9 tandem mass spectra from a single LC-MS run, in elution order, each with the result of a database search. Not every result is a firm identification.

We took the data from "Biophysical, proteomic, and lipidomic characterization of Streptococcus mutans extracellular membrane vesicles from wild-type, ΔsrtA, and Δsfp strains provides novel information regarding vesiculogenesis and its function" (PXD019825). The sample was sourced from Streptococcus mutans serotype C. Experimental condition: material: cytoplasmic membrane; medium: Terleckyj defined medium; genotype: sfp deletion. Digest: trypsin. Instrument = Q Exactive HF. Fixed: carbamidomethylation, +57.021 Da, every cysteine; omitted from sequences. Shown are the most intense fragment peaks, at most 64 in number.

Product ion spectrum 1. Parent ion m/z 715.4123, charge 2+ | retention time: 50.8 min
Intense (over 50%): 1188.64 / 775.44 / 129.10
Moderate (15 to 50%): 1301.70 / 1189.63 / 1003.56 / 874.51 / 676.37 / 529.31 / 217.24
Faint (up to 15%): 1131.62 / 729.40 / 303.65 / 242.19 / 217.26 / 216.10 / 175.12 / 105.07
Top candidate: KLGQEVVFPGVTR
Reliability: almost certain
Elemental formula: C65H108N18O18; From protein: Phosphoglycerate kinase (pgk, A0AAX1K193); Protein's organism: Streptococcus mutans
Fragment annotation:
175.12 y1
529.31 y5
676.37 y6
775.44 y7
874.51 y8
1003.56 y9
1131.62 y10
1188.64 y11
1301.70 y12
242.19 b2

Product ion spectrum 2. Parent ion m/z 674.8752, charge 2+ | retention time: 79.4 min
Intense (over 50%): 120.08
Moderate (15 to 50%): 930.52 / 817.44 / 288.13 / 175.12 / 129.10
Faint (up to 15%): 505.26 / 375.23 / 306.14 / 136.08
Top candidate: ASFLLAQLGTEAK
Reliability: highly likely
Elemental formula: C61H101N15O19; From protein: Gamma-glutamyl phosphate reductase (proA, Q8DVM9); Protein's organism: Streptococcus mutans
Fragment annotation:
505.26 y5
817.44 y8
930.52 y9
306.14 b3
129.10 y1-H2O
288.13 b3-H2O
120.08 imm. F

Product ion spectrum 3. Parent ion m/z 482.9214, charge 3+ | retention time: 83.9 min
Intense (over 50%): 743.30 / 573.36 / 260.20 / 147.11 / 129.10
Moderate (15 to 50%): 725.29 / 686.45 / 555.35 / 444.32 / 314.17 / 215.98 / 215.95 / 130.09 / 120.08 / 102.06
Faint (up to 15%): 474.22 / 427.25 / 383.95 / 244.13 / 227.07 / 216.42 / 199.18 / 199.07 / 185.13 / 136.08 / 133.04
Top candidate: EDCDKLIEAILK
Reliability: highly likely
Elemental formula: C62H107N15O22S; From protein: Cysteine desulfurase (IGS65_006575, A0AAX1K0X7); Protein's organism: Streptococcus mutans
Fragment annotation:
147.11 y1
260.20 y2
444.32 y4
573.36 y5
686.45 y6
129.10 y1-H2O
130.09 y1-NH3
555.35 y5-H2O
227.07 b2-H2O
743.30 b6-H2O
102.06 a1
185.13 internal AI
244.13 internal DK
314.17 internal IEA
427.25 internal LIEA
133.04 imm. C(cam)

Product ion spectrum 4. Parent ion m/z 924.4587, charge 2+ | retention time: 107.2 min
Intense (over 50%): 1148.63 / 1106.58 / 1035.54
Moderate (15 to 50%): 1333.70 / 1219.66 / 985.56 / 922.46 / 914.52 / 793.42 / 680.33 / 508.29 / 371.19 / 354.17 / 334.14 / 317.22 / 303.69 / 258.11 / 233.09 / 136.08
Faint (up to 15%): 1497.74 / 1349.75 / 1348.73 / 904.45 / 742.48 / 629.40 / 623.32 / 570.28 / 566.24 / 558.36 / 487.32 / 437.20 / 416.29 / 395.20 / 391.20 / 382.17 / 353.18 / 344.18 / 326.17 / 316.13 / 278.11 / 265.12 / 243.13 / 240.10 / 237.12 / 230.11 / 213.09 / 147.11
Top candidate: YSTYNLALEIGDIYGR
Reliability: almost certain
Elemental formula: C84H126N20O27; From protein: acylphosphatase (IGS65_000160, A0AAX1K2J9); Protein's organism: Streptococcus mutans
Fragment annotation:
395.20 y3
508.29 y4
623.32 y5
680.33 y6
793.42 y7
922.46 y8
1035.54 y9
1106.58 y10
1219.66 y11
1333.70 y12
904.45 y8-H2O
233.09 b2-H2O
334.14 b3-H2O
237.12 internal TY-CO
243.13 internal LE
265.12 internal TY
278.11 internal YN
391.20 internal YNL
136.08 imm. Y
Another precursor seems to contribute: QEIETVYAGDIAAAVGLK, charge 2, m/z 924.49; its peaks: y1 147.11, b2 258.11, y3 317.22, b3 371.19, y4 416.29, y5 487.32, y6 558.36, y7 629.40, y8 742.48, y10 914.52, y11 985.56, y12 1148.63

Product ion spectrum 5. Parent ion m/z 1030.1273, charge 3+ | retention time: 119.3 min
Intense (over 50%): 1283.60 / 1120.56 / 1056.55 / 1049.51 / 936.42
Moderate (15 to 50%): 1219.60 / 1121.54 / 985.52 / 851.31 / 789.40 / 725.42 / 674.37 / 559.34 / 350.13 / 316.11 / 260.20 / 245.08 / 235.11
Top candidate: SFDEASTMYDSLNSGSIYALM[+15.9949]DDEAVLK
Reliability: highly likely
Elemental formula: C132H202N30O51S2; From protein: ABC transporter substrate-binding protein/permease (IGS65_004085, A0AAX1K5A2); Protein's organism: Streptococcus mutans
Fragment annotation:
260.20 y2
559.34 y5
674.37 y6
789.40 y7
936.42 y8
1049.51 y9
1120.56 y10
1283.60 y11
235.11 b2
350.13 b3
985.52 y9-CH4SO
851.31 b8-H2O
245.08 internal DE
316.11 internal DEA

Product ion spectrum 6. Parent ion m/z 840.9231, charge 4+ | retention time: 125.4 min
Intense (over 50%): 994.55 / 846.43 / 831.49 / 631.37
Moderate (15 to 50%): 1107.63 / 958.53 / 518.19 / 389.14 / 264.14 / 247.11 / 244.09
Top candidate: QYNEVVLMADENNKIDDYVLYSLGIKDAK
Reliability: about even
Fragment annotation:
631.37 y6
831.49 y8
994.55 y9
1107.63 y10
846.43 b7
389.14 b3-NH3
518.19 b4-NH3
264.14 a2

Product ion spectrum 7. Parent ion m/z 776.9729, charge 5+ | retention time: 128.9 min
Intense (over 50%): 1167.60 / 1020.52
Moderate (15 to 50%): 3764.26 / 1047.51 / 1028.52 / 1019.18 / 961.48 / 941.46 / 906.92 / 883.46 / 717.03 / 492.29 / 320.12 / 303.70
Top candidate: VMSMYTDPNHIRVEDPGQIEGNMVFHYLDIFGR
Reliability: about even
Fragment annotation:
492.29 y4
883.46 y7
1020.52 y8
1167.60 y9
961.48 y16-NH3^2

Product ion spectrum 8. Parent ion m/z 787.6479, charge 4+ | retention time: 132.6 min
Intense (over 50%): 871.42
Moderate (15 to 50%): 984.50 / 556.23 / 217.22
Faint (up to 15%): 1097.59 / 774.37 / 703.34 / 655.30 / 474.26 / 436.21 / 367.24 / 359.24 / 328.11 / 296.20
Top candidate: LGIPVVAMVDTNADPDDIDVIIPANDDAIR
Reliability: about even
Fragment annotation:
359.24 y3
474.26 y4
703.34 y6
774.37 y7
871.42 y8
436.21 y8^2
984.50 y9
1097.59 y10
296.20 internal PVV
328.11 internal DPD
556.23 internal PDDID

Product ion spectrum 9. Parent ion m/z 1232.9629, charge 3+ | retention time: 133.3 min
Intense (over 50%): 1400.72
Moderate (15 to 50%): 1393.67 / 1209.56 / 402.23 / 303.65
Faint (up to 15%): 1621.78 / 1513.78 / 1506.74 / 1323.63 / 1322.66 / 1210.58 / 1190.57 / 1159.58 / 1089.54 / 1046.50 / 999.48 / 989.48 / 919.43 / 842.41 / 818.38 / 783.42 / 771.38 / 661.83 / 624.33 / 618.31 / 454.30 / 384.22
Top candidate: SFVTQHAAFGYLALDYGLTQIPITGLTAESEPSAK
Reliability: highly likely
Elemental formula: C169H258N40O53; From protein: Zinc ABC transporter substrate-binding protein AdcA (IGS65_001820, A0AAX1K462); Protein's organism: Streptococcus mutans
Fragment annotation:
402.23 y4
618.31 y6
818.38 y8
919.43 y9
1089.54 y11
1190.57 y12
1400.72 y14
1513.78 y15
771.38 b7
842.41 b8
989.48 b9
1046.50 b10
1209.56 b11
1322.66 b12
661.83 b12^2
1393.67 b13
1506.74 b14
1621.78 b15
384.22 y4-H2O